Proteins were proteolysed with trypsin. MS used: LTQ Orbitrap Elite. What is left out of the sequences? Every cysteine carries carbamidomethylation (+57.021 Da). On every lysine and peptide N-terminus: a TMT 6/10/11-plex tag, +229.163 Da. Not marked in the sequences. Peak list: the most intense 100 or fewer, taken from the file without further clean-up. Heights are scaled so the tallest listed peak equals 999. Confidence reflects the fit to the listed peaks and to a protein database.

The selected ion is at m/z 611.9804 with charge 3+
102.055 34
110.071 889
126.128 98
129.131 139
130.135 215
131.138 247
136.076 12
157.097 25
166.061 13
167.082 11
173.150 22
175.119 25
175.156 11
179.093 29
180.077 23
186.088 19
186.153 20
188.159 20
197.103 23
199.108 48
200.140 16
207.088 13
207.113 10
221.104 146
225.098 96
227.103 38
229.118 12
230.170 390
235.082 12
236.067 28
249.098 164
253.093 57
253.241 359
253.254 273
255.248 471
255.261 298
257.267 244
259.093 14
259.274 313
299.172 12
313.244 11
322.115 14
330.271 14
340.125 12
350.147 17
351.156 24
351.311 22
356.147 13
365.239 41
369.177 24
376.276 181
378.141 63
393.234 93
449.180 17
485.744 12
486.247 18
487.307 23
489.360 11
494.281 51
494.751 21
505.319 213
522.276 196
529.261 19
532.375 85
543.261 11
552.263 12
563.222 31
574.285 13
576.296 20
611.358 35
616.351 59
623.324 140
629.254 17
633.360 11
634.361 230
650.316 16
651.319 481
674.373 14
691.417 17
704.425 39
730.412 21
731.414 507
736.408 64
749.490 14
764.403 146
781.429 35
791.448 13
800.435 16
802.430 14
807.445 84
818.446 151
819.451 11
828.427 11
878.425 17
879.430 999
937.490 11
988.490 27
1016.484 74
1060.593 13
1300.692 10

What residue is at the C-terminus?
Lysine [K].

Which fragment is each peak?
y1 +K = 376.276, y2 +E = 505.319, y3 +E = 634.361, y4 +P = 731.414, y5 +S = 818.446, b1 +Y = 393.234, b2 +E = 522.276, b3 +E = 651.319, b4 +I = 764.403, b5 +D = 879.430, b6 +H = 1016.484, b7(2+) +S = 552.263, y2-H2O = 487.307, y3-H2O = 616.351, y5-H2O = 800.435, y6-H2O = 937.490, b7-H2O(2+) = 543.261, a1 = 365.239, a2 = 494.281, a3 = 623.324, a4 = 736.408, a6 = 988.490, internal HS-CO = 197.103, internal PE-CO = 199.108, internal HS-H2O = 207.088, internal HS = 225.098, internal PE = 227.103, internal ID = 229.118, internal DH = 253.093, internal EE = 259.093, internal DHS-H2O = 322.115, internal DHS = 340.125, internal PEE = 356.147, immonium E = 102.055, immonium H = 110.071, immonium Y = 136.076, tag ion = 230.170, reporter ion = 126.128, reporter ion = 129.131, reporter ion = 130.135, reporter ion = 131.138, y5+i = 819.451

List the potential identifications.
1) YEEIDHSPEEK (confidence 0.99)

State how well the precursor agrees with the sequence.
From the calculated m/z, 611.9805, an error of -0.2 ppm follows.